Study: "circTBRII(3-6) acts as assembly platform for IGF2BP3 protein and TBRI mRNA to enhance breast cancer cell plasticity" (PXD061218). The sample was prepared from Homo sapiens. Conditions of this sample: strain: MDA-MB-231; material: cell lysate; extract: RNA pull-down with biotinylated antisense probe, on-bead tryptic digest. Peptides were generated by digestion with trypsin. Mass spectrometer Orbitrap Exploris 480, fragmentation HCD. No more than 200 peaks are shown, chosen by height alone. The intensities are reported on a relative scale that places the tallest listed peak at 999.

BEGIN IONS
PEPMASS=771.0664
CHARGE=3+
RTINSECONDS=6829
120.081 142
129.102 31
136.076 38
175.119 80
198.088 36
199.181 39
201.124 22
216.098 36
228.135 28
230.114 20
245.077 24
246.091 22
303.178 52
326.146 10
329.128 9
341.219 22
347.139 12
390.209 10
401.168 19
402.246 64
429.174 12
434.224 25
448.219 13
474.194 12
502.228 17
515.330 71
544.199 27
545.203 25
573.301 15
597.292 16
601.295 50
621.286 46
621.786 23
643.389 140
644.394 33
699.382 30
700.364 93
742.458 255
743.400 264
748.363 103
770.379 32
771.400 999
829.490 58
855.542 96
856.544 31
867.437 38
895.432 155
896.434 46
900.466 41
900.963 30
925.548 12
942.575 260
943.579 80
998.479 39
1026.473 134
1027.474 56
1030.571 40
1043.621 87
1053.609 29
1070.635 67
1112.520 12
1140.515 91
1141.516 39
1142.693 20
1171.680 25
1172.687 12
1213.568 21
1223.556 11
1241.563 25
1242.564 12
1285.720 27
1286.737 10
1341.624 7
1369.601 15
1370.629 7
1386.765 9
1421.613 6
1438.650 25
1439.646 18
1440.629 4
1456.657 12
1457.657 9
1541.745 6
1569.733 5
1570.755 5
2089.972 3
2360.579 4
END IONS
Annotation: immonium F = 120.081 | y1 = 175.119 | internal NT-18 = 198.088 | internal SI = 201.124 | internal NT = 216.098 | internal VQ = 228.135 | internal TQ = 230.114 | internal MN = 246.091 | y2 = 303.178 | internal MNT-18 = 329.128 | internal IVQ = 341.219 | internal MNT = 347.139 | y3 = 402.246 | b7(2+) = 448.219 | b4 = 502.228 | y4 = 515.330 | a5 = 573.301 | b5 = 601.295 | b10(2+) = 621.286 | b10(2+) isotope = 621.786 | y5 = 643.389 | y5 isotope = 644.394 | y6 = 742.458 | b6 = 748.363 | y7 = 855.542 | y7 isotope = 856.544 | a7 = 867.437 | b7 = 895.432 | b7 isotope = 896.434 | y8-17 = 925.548 | y8 = 942.575 | y8 isotope = 943.579 | a8 = 998.479 | b8 = 1026.473 | b8 isotope = 1027.474 | y9-17 = 1053.609 | y9 = 1070.635 | a9 = 1112.520 | b9 = 1140.515 | b9 isotope = 1141.516 | y10 = 1171.680 | y10 isotope = 1172.687 | a10 = 1213.568 | b10-18 = 1223.556 | b10 = 1241.563 | b10 isotope = 1242.564 | y11 = 1285.720 | b12-18 = 1438.650 | b12-18 isotope = 1439.646 | b12 = 1456.657 | b12 isotope = 1457.657 | a13 = 1541.745 | b13 = 1569.733
Shortlist:
1. SEREVFFMNTQSIVQLVQR (99%)
Modified residues: none; Elemental formula: C101H163N29O31S; Error: -0.7 ppm; From protein: Acetyl-CoA carboxylase 1 (ACACA, Q13085); Protein's organism: Homo sapiens; Precursor neutral mass: 2310.177 Da; Stretches of unproven order: S1-E4